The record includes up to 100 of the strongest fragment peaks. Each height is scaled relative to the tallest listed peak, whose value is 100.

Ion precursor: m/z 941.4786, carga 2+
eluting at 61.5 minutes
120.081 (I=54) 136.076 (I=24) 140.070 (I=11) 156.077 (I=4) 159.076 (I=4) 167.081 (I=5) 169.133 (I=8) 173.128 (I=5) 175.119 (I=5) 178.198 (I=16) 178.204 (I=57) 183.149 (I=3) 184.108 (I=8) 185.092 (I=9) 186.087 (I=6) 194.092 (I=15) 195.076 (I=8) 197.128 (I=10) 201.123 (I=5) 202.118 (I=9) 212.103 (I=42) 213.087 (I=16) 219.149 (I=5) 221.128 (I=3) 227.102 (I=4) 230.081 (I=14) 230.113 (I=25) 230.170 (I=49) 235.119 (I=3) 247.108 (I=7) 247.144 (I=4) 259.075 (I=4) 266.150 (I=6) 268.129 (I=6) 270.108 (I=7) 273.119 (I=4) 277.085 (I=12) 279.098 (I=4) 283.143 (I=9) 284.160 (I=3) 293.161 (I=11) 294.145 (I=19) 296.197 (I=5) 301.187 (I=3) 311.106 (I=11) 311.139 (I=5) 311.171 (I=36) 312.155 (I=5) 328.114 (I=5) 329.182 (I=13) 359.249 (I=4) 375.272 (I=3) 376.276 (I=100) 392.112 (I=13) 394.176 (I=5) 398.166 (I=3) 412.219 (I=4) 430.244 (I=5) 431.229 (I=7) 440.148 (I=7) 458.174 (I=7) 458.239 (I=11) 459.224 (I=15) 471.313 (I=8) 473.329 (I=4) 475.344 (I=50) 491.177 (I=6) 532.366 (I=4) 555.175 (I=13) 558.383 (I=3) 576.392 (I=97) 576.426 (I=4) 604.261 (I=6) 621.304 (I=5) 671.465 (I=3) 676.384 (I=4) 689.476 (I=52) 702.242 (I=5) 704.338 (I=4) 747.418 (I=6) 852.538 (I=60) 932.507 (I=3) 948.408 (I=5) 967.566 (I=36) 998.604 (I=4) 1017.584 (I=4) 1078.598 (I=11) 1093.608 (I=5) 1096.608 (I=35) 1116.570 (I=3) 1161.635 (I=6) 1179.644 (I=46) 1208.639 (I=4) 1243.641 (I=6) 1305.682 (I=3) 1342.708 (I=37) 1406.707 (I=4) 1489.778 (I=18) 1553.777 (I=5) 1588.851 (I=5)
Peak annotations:
y1 +K(+229.16) 376.28
y2 +V 475.34
y3 +T 576.39
y4 +L 689.48
y5 +Y 852.54
y6 +D 967.57
y7 +E 1096.61
y8 +M(+15.99) 1243.64
y9 +Y 1406.71
y10 +F 1553.78
b2 +QT 230.11
b3 +V 329.18
y1-17 359.25
y3-18 558.38
y4-18 671.47
y7-18 1078.60
y8-64 1179.64
y9-64 1342.71
y10-64 1489.78
y11-64 1588.85
b2-18 212.10
b2-17 213.09
b3-18 311.17
b3-17 312.16
b4-18 458.24
b4-17 459.22
b5-18 621.30
a2 202.12
a3 301.19
internal TV-28 173.13
internal TV 201.12
internal VF-28 219.15
internal VF 247.14
internal M(+15.99)E-18 259.08
internal M(+15.99)E 277.09
internal DY 279.10
internal FY-28 283.14
internal YM(+15.99) 311.11
internal FY 311.14
internal M(+15.99)ED 392.11
internal YM(+15.99)E 440.15
internal FYM(+15.99) 458.17
internal YM(+15.99)ED 555.18
immonium F 120.08
immonium Y 136.08
intact tag 230.17
Peptide candidates: {"QTVFYM(+15.99)EDYLTVK(+229.16)": "confident"}
PTMs: oxidation on M6 and a TMT 6/10/11-plex tag on K13
Chemical formula: C84[13C]4H133N16[15N]O26S
Error: -0.3 ppm
From protein: Protein arginine N-methyltransferase 1 (Prmt1, Q9JIF0)
Residues: 314-326
Protein's organism: Mus musculus
Order taken from the database: Q1-T2

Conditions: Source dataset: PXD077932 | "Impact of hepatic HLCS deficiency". The material is from Mus musculus. Experimental condition: run type: fraction series; material: liver; genotype: Hlcs floxed; time: 24 h fasted; tmt mix: eGFP-injected control and iCre-injected Hlcs liver knockout; fraction: 16. The digest was prepared with trypsin. The fragmentation method was HCD, and the measurements were made on Orbitrap Fusion Lumos.